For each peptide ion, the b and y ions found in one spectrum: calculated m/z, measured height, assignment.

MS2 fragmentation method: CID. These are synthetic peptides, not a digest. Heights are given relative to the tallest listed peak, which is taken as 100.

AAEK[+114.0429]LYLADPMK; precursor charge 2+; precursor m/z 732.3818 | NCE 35
[272.124, 2.0] "b(3)"
[278.153, 4.0] "y(2)"
[375.206, 90.0] "y(3)"
[395.708, 1.0] "b(6)^2"
[419.212, 1.0] "y(7)^2"
[452.250, 2.0] "b(7)^2"
[490.233, 45.0] "y(4)"
[514.262, 22.0] "b(4)"
[545.282, 2.0] "b(9)^2"
[561.270, 49.0] "y(5)"
[593.809, 5.0] "b(10)^2"
[596.823, 24.0] "y(9)^2"
[627.346, 46.0] "b(5)"
[659.329, 16.0] "b(11)^2"
[661.345, 53.0] "y(10)^2"
[674.354, 100.0] "y(6)"
[696.863, 10.0] "y(11)^2"
[790.409, 31.0] "b(6)"
[837.417, 95.0] "y(7)"
[903.493, 44.0] "b(7)"
[950.502, 62.0] "y(8)"
[974.531, 56.0] "b(8)"
[1089.557, 60.0] "b(9)"
[1186.610, 2.0] "b(10)"
[1192.639, 10.0] "y(9)"
[1317.651, 14.0] "b(11)"
[1321.682, 2.0] "y(10)"

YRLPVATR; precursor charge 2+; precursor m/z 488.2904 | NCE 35
[175.119, 82.0] "y(1)"
[223.640, 2.0] "y(4)^2"
[265.658, 5.0] "b(4)^2"
[272.166, 2.0] "y(5)^2"
[276.167, 14.0] "y(2)"
[315.192, 2.0] "b(5)^2"
[320.172, 11.0] "b(2)"
[328.708, 3.0] "y(6)^2"
[347.204, 11.0] "y(3)"
[350.711, 8.0] "b(6)^2"
[401.235, 8.0] "b(7)^2"
[406.759, 3.0] "y(7)^2"
[433.256, 49.0] "b(3)"
[446.272, 7.0] "y(4)"
[530.309, 4.0] "b(4)"
[543.325, 96.0] "y(5)"
[629.377, 89.0] "b(5)"
[656.409, 70.0] "y(6)"
[700.414, 100.0] "b(6)"
[801.462, 86.0] "b(7)"

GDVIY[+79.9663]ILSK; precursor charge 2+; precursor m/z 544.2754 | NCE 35
[173.056, 2.0] "b(2)"
[234.145, 25.0] "y(2)"
[272.124, 35.0] "b(3)"
[347.229, 3.0] "y(3)"
[352.175, 2.0] "y(5)^2"
[385.208, 30.0] "b(4)"
[408.717, 7.0] "y(6)^2"
[458.251, 65.0] "y(7)^2"
[460.313, 13.0] "y(4)"
[515.765, 34.0] "y(8)^2"
[628.238, 10.0] "b(5)"
[703.343, 100.0] "y(5)"
[741.322, 7.0] "b(6)"
[816.427, 83.0] "y(6)"
[854.406, 50.0] "b(7)"
[915.495, 6.0] "y(7)"
[941.438, 21.0] "b(8)"

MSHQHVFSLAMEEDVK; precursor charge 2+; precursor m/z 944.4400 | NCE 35
[356.139, 6.0] "b(3)"
[361.208, 3.0] "y(3)"
[467.731, 2.0] "y(8)^2"
[484.197, 13.0] "b(4)"
[490.251, 8.0] "y(4)"
[569.777, 6.0] "b(10)^2"
[619.293, 9.0] "y(5)"
[621.256, 17.0] "b(5)"
[634.316, 1.0] "y(11)^2"
[635.297, 4.0] "b(11)^2"
[699.818, 7.0] "b(12)^2"
[702.845, 12.0] "y(12)^2"
[720.325, 49.0] "b(6)"
[750.334, 19.0] "y(6)"
[764.340, 5.0] "b(13)^2"
[766.874, 3.0] "y(13)^2"
[821.371, 73.0] "y(7)"
[835.404, 73.0] "y(14)^2"
[867.393, 26.0] "b(7)"
[871.387, 36.0] "b(15)^2"
[878.920, 10.0] "y(15)^2"
[934.455, 11.0] "y(8)"
[954.425, 4.0] "b(8)"
[1021.487, 39.0] "y(9)"
[1067.509, 16.0] "b(9)"
[1138.546, 27.0] "b(10)"
[1168.555, 100.0] "y(10)"
[1267.624, 49.0] "y(11)"
[1269.587, 16.0] "b(11)"
[1398.629, 15.0] "b(12)"
[1404.683, 73.0] "y(12)"
[1527.672, 10.0] "b(13)"
[1532.741, 16.0] "y(13)"
[1642.699, 36.0] "b(14)"
[1741.767, 5.0] "b(15)"